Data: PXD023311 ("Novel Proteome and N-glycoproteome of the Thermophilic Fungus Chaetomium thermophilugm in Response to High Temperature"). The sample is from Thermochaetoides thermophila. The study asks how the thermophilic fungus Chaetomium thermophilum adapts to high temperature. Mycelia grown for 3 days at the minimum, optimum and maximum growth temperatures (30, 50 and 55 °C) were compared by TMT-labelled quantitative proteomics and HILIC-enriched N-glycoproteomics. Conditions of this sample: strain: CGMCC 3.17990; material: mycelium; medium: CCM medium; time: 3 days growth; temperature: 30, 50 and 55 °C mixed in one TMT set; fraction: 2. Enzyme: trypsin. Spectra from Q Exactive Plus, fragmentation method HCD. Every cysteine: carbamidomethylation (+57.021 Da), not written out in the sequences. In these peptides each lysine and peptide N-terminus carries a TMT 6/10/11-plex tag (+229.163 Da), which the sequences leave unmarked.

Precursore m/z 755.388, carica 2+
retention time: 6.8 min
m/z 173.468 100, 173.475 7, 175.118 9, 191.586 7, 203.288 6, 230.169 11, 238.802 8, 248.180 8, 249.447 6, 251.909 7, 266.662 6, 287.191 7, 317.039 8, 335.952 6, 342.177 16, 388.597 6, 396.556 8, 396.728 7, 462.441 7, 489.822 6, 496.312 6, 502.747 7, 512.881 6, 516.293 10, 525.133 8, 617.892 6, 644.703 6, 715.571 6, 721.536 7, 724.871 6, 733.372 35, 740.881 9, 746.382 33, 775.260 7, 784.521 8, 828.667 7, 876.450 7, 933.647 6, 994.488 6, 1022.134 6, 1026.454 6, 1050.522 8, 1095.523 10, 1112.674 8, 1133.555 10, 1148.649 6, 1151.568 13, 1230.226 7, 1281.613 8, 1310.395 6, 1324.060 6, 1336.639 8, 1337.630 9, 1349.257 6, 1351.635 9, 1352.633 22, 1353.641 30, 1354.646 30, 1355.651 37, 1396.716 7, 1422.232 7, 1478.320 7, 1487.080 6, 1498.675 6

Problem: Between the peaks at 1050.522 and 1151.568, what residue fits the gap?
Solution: Peak-to-peak difference 101.046; matches threonine (T), residue mass 101.048.

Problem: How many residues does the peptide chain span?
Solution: 13 amino acid residues.

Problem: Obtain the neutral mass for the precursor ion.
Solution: Computed: 1508.761 Da. Method: (m/z − 1.00728) × 2.

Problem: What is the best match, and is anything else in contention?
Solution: GQTSSVSSSTPSR
Certainty: confident, 99%

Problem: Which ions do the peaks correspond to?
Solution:
746.382 → parent-H2O++
342.177 → y3-NH3
1151.568 → b10
230.169 → whole tag
516.293 → b3
1133.555 → b10-H2O
1095.523 → y11
175.118 → y1
1050.522 → b9
876.450 → b7
287.191 → b1

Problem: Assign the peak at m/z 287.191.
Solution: The peak at m/z 287.191 is the ion b1, which here means the first residue (G), charge 1+.

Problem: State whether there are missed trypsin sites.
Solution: The peptide contains none.